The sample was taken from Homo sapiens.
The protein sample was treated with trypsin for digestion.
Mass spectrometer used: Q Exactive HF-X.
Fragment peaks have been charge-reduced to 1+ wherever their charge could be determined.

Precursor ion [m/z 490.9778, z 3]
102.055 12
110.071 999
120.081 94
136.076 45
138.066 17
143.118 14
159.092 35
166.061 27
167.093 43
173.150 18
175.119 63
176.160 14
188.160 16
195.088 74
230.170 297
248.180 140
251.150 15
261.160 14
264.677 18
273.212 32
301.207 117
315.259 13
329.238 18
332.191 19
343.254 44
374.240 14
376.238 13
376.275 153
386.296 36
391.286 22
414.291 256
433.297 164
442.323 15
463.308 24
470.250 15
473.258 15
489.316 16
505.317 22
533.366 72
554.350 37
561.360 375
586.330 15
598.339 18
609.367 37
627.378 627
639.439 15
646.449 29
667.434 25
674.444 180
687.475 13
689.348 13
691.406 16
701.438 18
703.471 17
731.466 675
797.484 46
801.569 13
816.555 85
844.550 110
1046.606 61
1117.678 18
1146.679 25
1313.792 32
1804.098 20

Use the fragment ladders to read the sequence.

Precursor m/z 490.9778, charge 3+, neutral mass 1469.912 Da.

y ladder, starting at 19.018 for water plus a proton, read from the C-terminus:
y1 376.275: +357.257 = K(+229.16)
y2 433.297: +57.022 = G
y4 627.378: +194.081 = a gap that fits G + H (order open)
y6 797.484: +170.106 = a gap that fits A + V, or G + L/I (order open)
Remainder from the last y ion to MH+: 673.43 = a gap that fits K(+229.16) + S, after taking off the terminal +229.16 (order open)

From the N-terminus, the b series, with one proton (1.007) as its origin:
b1 301.207: +300.200 = A with the terminal +229.16
b2 414.291: +113.084 = L/I
b3 561.360: +147.069 = F
b4 674.444: +113.084 = L/I
b5 731.466: +57.022 = G
b6 844.550: +113.084 = L/I

These singly charged ions give only part of the sequence: (tmt)-ALFLGL{194.081}GK(tmt). Mass does not tell L from I, so L stands for either.

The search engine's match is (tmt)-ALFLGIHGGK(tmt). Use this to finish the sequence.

The gap of 194.081 is HG, calculated 194.080.
The whole peptide comes to 1469.912 Da, against 1469.912 measured.

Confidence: very strong
Interpreted peaks: 110.071 Imm-H, 120.081 Imm-F, 167.093 internal HG-CO, 195.088 internal HG, 230.170 intact tag, 251.150 internal IH, 261.160 internal LF, 273.212 a1, 301.207 b1, 376.275 y1, 386.296 a2, 414.291 b2, 433.297 y2, 533.366 a3, 561.360 b3, 609.367 y4-H2O, 627.378 y4, 646.449 a4, 674.444 b4, 703.471 a5, 731.466 b5, 797.484 y6, 816.555 a6, 844.550 b6